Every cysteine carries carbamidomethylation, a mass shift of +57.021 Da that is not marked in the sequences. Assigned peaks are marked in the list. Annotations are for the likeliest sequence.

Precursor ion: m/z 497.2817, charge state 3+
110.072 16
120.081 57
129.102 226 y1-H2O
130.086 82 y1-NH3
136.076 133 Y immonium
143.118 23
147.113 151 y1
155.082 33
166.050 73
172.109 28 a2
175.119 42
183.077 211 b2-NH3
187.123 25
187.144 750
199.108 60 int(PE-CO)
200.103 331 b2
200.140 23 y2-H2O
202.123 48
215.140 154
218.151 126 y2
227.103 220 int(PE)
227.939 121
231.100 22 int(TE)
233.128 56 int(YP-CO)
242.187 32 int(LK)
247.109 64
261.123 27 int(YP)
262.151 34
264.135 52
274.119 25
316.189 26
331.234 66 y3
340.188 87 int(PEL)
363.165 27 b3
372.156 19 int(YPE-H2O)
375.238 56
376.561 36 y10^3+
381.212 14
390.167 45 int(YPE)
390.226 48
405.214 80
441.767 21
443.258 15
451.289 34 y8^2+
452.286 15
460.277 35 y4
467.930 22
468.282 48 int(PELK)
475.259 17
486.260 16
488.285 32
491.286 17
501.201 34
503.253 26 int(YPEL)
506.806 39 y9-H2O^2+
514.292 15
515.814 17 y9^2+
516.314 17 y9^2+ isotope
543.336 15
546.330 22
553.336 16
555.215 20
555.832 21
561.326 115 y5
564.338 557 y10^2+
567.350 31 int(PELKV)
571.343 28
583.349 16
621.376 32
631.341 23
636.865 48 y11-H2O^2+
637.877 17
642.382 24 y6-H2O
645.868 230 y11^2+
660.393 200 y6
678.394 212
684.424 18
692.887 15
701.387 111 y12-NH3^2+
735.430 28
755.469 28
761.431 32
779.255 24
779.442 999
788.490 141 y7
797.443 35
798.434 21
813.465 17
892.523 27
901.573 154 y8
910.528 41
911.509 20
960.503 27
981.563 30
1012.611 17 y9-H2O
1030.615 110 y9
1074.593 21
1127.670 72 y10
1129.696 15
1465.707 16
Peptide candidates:
- AQYPELKVTELAK, probability 0.99
Share of listed intensity explained: 52%
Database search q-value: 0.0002
Observed mass: 1488.823 Da

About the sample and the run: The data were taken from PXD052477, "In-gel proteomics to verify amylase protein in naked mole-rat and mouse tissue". Species listed for the study: Mus musculus and Heterocephalus glaber. Recorded for this sample: extract: in-gel tryptic digest. Proteins were cut into peptides with trypsin. Fragmentation was carried out by HCD, with Orbitrap Exploris 480 as the instrument.